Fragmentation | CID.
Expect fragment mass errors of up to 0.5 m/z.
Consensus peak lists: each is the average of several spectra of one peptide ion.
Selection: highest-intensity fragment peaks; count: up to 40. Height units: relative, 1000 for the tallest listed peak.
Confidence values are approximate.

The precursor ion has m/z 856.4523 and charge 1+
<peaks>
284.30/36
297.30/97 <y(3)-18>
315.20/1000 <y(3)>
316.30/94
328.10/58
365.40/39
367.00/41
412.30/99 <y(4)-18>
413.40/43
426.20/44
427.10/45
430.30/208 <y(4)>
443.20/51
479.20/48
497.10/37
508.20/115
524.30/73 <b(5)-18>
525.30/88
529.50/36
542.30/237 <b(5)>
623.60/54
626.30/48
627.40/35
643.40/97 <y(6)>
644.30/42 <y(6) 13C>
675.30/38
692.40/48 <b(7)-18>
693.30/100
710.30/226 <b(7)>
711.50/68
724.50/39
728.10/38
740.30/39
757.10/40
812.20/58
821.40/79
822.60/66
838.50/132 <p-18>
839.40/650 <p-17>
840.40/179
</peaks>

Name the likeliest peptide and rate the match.
VNNVDPAK, 99%